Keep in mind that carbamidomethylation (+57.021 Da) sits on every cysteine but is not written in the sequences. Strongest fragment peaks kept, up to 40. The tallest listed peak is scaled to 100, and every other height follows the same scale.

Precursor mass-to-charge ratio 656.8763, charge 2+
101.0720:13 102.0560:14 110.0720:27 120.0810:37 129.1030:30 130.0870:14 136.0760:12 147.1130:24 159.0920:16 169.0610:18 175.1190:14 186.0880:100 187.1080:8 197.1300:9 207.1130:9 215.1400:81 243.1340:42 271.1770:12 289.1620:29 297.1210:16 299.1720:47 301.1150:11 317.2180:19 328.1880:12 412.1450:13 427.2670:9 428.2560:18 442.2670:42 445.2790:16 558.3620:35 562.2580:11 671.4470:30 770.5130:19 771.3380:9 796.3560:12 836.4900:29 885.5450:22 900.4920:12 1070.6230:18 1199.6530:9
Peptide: IEGQDVILQGIK (near certain)
Mods: none | Molecular formula: C58H101N15O19 | Theoretical neutral mass: 1311.7398 Da | Backbone bonds with an ion: 9 of 11 | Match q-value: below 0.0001 | From protein: Matrix AAA protease MAP-1 (map-1, Q7RVQ0) | Protein positions: 114-125 | Observed mass: 1311.738 Da | Order taken from the database: G3-Q4, G10-I11
Peaks accounted for:
a2+ 215.14
internal LQG 299.17
b2+ 243.13
y5+ 558.36
y1-H2O+ 129.10
y6+ 671.45
y1+ 147.11
y8+ 885.55
y7+ 770.51
y3+ 317.22
y10+ 1070.62
y4-NH3+ 428.26
y4+ 445.28
imm. E 102.06
y1-NH3+ 130.09
imm. Q 101.07
internal DVI 328.19
internal GQD 301.12
y11+ 1199.65
y4-H2O+ 427.27

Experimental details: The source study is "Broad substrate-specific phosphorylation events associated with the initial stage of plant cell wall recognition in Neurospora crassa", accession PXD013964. Biological source: Neurospora crassa. Conditions of this sample: strain: FGSC 2489; genotype: wild type; medium: Vogel's salts, pre-grown on 2% sucrose; treatment: cellobiose; dose: 0.5%; time: 2 minute. Proteins were cut into peptides with trypsin. The mass spectrometer used for acquisition was Q Exactive.